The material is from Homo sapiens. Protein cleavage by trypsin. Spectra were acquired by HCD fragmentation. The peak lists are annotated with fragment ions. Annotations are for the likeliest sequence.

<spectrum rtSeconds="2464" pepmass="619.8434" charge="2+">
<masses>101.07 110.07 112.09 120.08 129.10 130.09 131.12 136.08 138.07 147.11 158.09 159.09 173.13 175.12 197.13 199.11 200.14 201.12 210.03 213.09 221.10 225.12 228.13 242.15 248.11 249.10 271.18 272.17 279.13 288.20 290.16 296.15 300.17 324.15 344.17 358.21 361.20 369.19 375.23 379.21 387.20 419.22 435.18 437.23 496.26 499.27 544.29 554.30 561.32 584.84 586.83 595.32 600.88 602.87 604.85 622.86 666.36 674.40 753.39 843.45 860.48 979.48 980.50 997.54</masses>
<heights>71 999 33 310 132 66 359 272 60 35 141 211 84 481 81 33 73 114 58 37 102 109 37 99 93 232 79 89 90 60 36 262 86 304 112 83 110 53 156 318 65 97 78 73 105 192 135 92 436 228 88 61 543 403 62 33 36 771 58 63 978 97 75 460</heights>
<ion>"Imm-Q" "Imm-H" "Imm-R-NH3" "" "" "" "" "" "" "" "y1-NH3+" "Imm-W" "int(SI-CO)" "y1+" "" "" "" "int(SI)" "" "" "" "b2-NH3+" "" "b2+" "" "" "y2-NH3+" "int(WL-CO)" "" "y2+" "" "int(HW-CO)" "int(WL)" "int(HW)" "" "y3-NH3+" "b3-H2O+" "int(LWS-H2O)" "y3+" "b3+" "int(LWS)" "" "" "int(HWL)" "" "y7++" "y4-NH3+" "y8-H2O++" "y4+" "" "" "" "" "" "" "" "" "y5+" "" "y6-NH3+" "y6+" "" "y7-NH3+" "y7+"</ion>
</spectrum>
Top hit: LQHWLWSIR
Posterior probability: 0.99
Mods: none
Formula: C60H87N17O12
Monoisotopic mass: 1237.6720 Da
Explained intensity: 64%
Protein match: Nuclear pore membrane glycoprotein 210-like (NUP210L, Q5VU65)
Location: 1879-1887
Protein's organism: Homo sapiens
Order not fixed by the main ion series: L1-Q2